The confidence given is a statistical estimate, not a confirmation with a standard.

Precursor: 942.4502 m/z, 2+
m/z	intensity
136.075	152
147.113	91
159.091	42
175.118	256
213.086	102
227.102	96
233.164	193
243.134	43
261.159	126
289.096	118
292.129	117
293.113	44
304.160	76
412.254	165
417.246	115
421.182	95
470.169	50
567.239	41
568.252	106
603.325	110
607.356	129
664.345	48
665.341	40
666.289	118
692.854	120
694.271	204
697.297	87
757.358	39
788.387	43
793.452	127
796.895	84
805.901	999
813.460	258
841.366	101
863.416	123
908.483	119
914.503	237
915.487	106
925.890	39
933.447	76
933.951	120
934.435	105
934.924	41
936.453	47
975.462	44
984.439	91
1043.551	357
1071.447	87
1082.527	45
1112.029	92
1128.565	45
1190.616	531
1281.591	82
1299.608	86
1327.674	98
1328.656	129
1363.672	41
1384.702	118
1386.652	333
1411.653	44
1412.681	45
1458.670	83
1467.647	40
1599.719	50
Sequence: SADPEGHFETPIWIER
Confidence: high
PTMs: none
Calculated monoisotopic mass: 1882.8850 Da
Cleavages seen: 12 of 15
Protein: Neutral alpha-glucosidase AB (GANAB, Q14697)
Organism: Homo sapiens
Annotation:
y1	175.12
y2	304.16
y3	417.25
y4	603.33
y6	813.46
y7	914.50
y8	1043.55
y9	1190.62
y10	1327.67
y10 2+	664.35
y11	1384.70
y11 2+	692.85
y13 2+	805.90
y14 2+	863.42
b7	694.27
b8 2+	421.18
b10	1071.45
b12	1281.59
b13	1467.65
y13-H2O 2+	796.90
p-H2O 2+	933.45
p-NH3 2+	933.95
int. DP	213.09
int. PE	227.10
int. IE	243.13
int. PEGHF	568.25
int. PEGHFE	697.30
Imm-W	159.09

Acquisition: Source species: Homo sapiens. Conditions of this sample: strain: K562; treatment: none (nuclear proteome); extract: nuclear extract, FASP digest; method: label-free, SAX fractionation; fraction: SAX pH 3. The spectra were recorded with HCD fragmentation.